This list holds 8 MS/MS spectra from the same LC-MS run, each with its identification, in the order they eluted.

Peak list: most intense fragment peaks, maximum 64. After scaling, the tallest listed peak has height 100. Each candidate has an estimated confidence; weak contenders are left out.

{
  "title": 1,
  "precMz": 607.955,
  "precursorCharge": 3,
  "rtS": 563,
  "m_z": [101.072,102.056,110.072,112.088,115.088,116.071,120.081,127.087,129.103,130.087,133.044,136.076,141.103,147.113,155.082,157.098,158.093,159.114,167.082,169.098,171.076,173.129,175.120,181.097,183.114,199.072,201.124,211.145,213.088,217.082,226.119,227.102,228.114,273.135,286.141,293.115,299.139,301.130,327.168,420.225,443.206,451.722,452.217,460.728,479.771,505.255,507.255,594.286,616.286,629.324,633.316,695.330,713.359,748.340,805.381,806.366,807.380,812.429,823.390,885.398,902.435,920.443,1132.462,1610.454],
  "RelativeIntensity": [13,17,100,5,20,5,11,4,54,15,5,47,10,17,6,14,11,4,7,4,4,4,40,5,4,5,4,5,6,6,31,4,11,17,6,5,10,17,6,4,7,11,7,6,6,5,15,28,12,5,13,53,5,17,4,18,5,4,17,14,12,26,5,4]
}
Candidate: VGVEASEETPQTSSSSAR
Probability correct: 0.90
Other candidates: none found
PTMs: none; Molecular formula: C72H120N22O33
Labelled peaks:
| m/z | ion |
|---|---|
| 101.072 | Imm-Q |
| 102.056 | Imm-E |
| 112.088 | Imm-R-17 |
| 129.103 | a2 |
| 157.098 | b2 |
| 158.093 | y1-17 |
| 175.120 | y1 |
| 286.141 | internal GVE |
| 327.168 | internal TPQ |
| 420.225 | y4 |
| 451.722 | y9-18^2 |
| 452.217 | y9-17^2 |
| 460.728 | y9^2 |
| 507.255 | y5 |
| 594.286 | y6 |
| 695.330 | y7 |
| 805.381 | y8-18 |
| 806.366 | y8-17 |
| 823.390 | y8 |
| 902.435 | y9-18 |
| 920.443 | y9 |

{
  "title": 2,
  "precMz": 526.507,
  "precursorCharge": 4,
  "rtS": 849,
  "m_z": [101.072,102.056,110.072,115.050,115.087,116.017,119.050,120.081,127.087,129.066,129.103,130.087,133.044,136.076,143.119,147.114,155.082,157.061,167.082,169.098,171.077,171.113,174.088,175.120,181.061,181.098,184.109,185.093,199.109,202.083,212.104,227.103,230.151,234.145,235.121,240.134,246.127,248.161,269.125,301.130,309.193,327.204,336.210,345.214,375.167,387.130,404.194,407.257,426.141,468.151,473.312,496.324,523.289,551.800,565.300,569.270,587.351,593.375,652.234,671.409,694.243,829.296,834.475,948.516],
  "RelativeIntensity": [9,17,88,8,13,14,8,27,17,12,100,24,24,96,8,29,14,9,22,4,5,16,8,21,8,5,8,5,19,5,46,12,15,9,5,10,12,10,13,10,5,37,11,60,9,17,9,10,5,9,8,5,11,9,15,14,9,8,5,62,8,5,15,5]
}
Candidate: NSYHPEC(+57.02)LGPNYPTKPTK
Probability correct: 0.99
Other candidates: none found
PTMs: carbamidomethylation on C7; Molecular formula: C93H139N25O29S
Labelled peaks:
| m/z | ion |
|---|---|
| 102.056 | Imm-E |
| 110.072 | Imm-H |
| 127.087 | internal GP-28 |
| 129.103 | y1-18 |
| 130.087 | y1-17 |
| 133.044 | Imm-C(cam) |
| 136.076 | Imm-Y |
| 143.119 | internal LG-28 |
| 147.114 | y1 |
| 155.082 | internal GP |
| 171.113 | internal LG |
| 174.088 | a2 |
| 181.098 | internal PT-18 |
| 184.109 | internal PN-28 |
| 199.109 | internal PT |
| 202.083 | b2 |
| 212.104 | internal PN |
| 227.103 | internal PE |
| 230.151 | y2-18 |
| 235.121 | internal HP |
| 248.161 | y2 |
| 269.125 | internal GPN |
| 301.130 | internal YH |
| 327.204 | y3-18 |
| 336.210 | y6^2 |
| 345.214 | y3 |
| 375.167 | internal PNY |
| 473.312 | y4 |
| 523.289 | y9^2 |
| 551.800 | y10^2 |
| 671.409 | y6 |
| 834.475 | y7 |
| 948.516 | y8 |

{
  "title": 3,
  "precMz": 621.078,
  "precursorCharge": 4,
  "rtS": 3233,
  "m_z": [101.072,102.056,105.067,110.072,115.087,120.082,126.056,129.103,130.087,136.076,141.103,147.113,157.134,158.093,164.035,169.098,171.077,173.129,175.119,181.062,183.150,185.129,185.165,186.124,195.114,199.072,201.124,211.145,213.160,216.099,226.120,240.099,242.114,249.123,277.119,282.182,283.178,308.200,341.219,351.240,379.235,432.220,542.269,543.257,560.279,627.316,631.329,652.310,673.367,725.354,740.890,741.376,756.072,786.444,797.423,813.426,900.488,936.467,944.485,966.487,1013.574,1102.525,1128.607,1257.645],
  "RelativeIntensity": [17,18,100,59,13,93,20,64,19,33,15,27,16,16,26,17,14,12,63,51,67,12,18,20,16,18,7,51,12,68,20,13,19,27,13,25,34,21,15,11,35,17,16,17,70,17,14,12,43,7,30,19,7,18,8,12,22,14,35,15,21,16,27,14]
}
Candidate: SQPPLAPGKPNHEDLNLIQQER
Probability correct: 0.99
Other candidates: none found
PTMs: none; Molecular formula: C107H173N33O35
Labelled peaks:
| m/z | ion |
|---|---|
| 101.072 | Imm-Q |
| 102.056 | Imm-E |
| 110.072 | Imm-H |
| 158.093 | y1-17 |
| 175.119 | y1 |
| 199.072 | b2-17 |
| 216.099 | b2 |
| 226.120 | internal APG |
| 282.182 | internal PLA |
| 283.178 | internal PGK |
| 308.200 | internal PPL |
| 341.219 | internal LNL |
| 379.235 | internal PPLA |
| 432.220 | y3 |
| 542.269 | y4-18 |
| 543.257 | y4-17 |
| 560.279 | y4 |
| 631.329 | internal PGKPNH |
| 673.367 | y5 |
| 756.072 | y20^3 |
| 786.444 | y6 |
| 900.488 | y7 |
| 944.485 | y16^2 |
| 1013.574 | y8 |
| 1128.607 | y9 |
| 1257.645 | y10 |

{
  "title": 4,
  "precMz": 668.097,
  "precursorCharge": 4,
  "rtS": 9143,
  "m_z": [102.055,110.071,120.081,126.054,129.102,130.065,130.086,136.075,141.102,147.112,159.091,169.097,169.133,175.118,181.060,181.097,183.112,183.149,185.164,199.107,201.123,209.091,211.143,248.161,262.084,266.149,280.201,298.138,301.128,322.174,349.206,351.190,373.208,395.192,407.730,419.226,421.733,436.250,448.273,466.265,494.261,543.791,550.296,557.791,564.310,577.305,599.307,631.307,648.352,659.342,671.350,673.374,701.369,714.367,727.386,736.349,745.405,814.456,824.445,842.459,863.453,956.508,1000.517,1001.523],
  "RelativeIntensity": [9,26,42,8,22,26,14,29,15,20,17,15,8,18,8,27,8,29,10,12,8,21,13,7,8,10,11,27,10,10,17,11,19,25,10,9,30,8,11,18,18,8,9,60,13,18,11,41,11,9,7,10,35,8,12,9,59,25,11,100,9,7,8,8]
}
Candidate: EPLPPIQQHIWNM(+15.99)LNPPAEVTTK
Probability correct: 0.90
Other candidates: none found
PTMs: oxidation on M13; Molecular formula: C121H189N31O35S
Labelled peaks:
| m/z | ion |
|---|---|
| 102.055 | a1 |
| 110.071 | Imm-H |
| 129.102 | y1-18 |
| 130.086 | y1-17 |
| 147.112 | y1 |
| 159.091 | Imm-W |
| 199.107 | a2 |
| 209.091 | b2-18 |
| 248.161 | y2 |
| 266.149 | internal PPA |
| 298.138 | internal PAE |
| 322.174 | b3-18 |
| 349.206 | y3 |
| 373.208 | y7^2 |
| 395.192 | internal PPAE |
| 419.226 | b4-18 |
| 421.733 | y8^2 |
| 448.273 | y4 |
| 494.261 | internal PPAEV |
| 564.310 | internal PPIQQ |
| 648.352 | y6 |
| 701.369 | internal PPIQQH |
| 727.386 | b12^2 |
| 745.405 | y7 |
| 824.445 | y8-18 |
| 842.459 | y8 |
| 956.508 | y9 |

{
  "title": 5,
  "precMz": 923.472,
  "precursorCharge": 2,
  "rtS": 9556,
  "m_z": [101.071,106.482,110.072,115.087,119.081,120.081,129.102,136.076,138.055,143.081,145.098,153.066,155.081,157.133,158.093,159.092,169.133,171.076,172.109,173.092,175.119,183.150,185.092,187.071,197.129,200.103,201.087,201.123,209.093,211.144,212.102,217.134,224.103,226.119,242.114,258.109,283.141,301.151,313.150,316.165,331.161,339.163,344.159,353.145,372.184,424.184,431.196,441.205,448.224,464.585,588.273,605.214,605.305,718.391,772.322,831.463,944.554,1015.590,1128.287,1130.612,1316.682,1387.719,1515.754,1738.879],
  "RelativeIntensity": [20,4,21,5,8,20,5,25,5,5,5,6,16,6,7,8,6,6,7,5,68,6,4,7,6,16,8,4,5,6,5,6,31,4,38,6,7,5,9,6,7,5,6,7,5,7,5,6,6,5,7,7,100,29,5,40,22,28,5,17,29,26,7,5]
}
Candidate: ASTAQAGEDAILLPFADR
Probability correct: 0.98
Other candidates: none found
PTMs: none; Molecular formula: C80H128N22O28
Labelled peaks:
| m/z | ion |
|---|---|
| 101.071 | Imm-Q |
| 120.081 | Imm-F |
| 145.098 | internal TA-28 |
| 155.081 | internal TA-18 |
| 158.093 | y1-17 |
| 172.109 | internal AQ-28 |
| 173.092 | internal TA |
| 175.119 | y1 |
| 183.150 | internal LP-28 |
| 187.071 | internal GE |
| 200.103 | internal AQ |
| 211.144 | internal LP |
| 242.114 | b3-18 |
| 258.109 | internal AGE |
| 283.141 | internal TAQ-18 |
| 301.151 | internal TAQ |
| 313.150 | b4-18 |
| 316.165 | internal PFA |
| 331.161 | b4 |
| 344.159 | y3-17 |
| 441.205 | b5-18 |
| 588.273 | y5-17 |
| 605.305 | y5 |
| 718.391 | y6 |
| 831.463 | y7 |
| 944.554 | y8 |
| 1015.590 | y9 |
| 1130.612 | y10 |
| 1316.682 | y12 |
| 1387.719 | y13 |
| 1515.754 | y14 |

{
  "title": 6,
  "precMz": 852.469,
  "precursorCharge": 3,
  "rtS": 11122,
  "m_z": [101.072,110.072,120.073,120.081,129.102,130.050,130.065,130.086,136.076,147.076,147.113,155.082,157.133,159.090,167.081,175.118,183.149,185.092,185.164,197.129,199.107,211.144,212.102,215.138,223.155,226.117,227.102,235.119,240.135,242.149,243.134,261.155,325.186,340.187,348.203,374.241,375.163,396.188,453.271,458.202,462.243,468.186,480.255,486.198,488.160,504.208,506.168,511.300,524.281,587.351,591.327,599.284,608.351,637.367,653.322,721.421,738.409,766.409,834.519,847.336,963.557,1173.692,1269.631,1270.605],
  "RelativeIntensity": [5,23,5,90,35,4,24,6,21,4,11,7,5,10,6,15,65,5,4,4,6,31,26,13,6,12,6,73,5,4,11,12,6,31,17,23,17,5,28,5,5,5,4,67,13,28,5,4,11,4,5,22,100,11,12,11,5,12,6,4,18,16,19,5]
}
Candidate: (-17.03)-QGSFTIEKPSPNIPIELIPHINK
Probability correct: 0.90
Other candidates: none found
PTMs: cyclisation to pyroglutamate on the N-terminus; Molecular formula: C118H187N29O34
Labelled peaks:
| m/z | ion |
|---|---|
| 101.072 | Imm-Q |
| 110.072 | Imm-H |
| 120.081 | Imm-F |
| 129.102 | y1-18 |
| 130.086 | y1-17 |
| 147.113 | y1 |
| 167.081 | internal PS-18 |
| 183.149 | internal IP-28 |
| 185.092 | internal PS |
| 197.129 | internal TI-18 |
| 211.144 | internal IP |
| 212.102 | internal PN |
| 215.138 | internal TI |
| 235.119 | internal PH |
| 243.134 | internal IE |
| 261.155 | y2 |
| 325.186 | internal PNI |
| 340.187 | internal PIE |
| 348.203 | internal IPH |
| 374.241 | y3 |
| 396.188 | internal PSPN |
| 453.271 | internal IPIE |
| 462.243 | internal PHIN |
| 486.198 | b5-18 |
| 504.208 | b5 |
| 511.300 | y4 |
| 587.351 | y10^2 |
| 591.327 | y5-17 |
| 599.284 | b6-18 |
| 608.351 | y5 |
| 834.519 | y7 |
| 963.557 | y8 |
| 1173.692 | y10 |

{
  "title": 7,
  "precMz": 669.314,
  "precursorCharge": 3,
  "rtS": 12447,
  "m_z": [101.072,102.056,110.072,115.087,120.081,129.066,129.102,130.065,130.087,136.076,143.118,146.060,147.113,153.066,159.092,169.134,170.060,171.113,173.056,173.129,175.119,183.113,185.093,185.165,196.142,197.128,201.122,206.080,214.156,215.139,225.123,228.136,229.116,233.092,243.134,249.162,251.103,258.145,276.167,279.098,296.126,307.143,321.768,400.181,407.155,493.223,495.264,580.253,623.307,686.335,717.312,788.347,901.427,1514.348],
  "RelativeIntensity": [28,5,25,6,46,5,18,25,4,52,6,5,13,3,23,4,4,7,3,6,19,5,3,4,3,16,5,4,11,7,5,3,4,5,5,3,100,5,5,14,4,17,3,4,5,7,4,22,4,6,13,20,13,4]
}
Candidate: DYQLN(+0.98)GLNWLAHSWC(+57.02)K
Probability correct: 0.95
Other candidates: none found
PTMs: deamidation on N5 and carbamidomethylation on C15; Molecular formula: C91H128N24O26S
Labelled peaks:
| m/z | ion |
|---|---|
| 101.072 | Imm-Q |
| 110.072 | Imm-H |
| 129.102 | y1-18 |
| 130.087 | y1-17 |
| 136.076 | Imm-Y |
| 143.118 | internal GL-28 |
| 147.113 | y1 |
| 159.092 | Imm-W |
| 171.113 | internal GL |
| 173.056 | internal N(+0.98)G |
| 201.122 | internal LN(+0.98)-28 |
| 228.136 | internal LN |
| 229.116 | internal LN(+0.98) |
| 251.103 | a2 |
| 279.098 | b2 |
| 307.143 | y2 |
| 400.181 | internal N(+0.98)GLN |
| 407.155 | b3 |
| 493.223 | y3 |
| 580.253 | y4 |
| 686.335 | y11^2 |
| 717.312 | y5 |
| 788.347 | y6 |
| 901.427 | y7 |

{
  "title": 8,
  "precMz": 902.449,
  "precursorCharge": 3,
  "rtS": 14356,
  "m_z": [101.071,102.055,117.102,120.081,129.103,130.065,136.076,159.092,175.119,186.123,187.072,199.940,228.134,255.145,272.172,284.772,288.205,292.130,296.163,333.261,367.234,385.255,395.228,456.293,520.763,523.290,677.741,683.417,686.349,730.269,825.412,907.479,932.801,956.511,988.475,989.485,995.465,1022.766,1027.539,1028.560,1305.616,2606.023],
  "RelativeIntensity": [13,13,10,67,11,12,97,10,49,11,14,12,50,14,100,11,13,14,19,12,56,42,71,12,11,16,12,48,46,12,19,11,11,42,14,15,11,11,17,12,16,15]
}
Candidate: (-17.03)-QALVQYMEGLNVADYAASDQVALPR
Probability correct: 0.90
Other candidates: none found
PTMs: cyclisation to pyroglutamate on the N-terminus; Molecular formula: C119H185N31O39S
Labelled peaks:
| m/z | ion |
|---|---|
| 101.071 | Imm-Q |
| 102.055 | Imm-E |
| 136.076 | Imm-Y |
| 175.119 | y1 |
| 187.072 | internal EG |
| 228.134 | internal VQ |
| 255.145 | y2-17 |
| 272.172 | y2 |
| 292.130 | internal QY |
| 296.163 | b3 |
| 367.234 | a4 |
| 385.255 | y3 |
| 395.228 | b4 |
| 456.293 | y4 |
| 523.290 | b5 |
| 683.417 | y6 |
| 686.349 | b6 |
| 956.511 | y9 |
| 1027.539 | y10 |

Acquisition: organism=Homo sapiens. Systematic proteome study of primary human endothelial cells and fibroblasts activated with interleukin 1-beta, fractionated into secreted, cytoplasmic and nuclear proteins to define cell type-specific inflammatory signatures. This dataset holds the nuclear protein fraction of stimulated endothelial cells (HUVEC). Recorded for this sample: strain: HUVEC (primary human umbilical vein endothelial cells); material: endothelial cells; treatment: interleukin 1-beta; extract: nuclear protein fraction; method: label-free DDA, Q Exactive. Proteolysis was carried out with trypsin. Fragment ions were generated by HCD.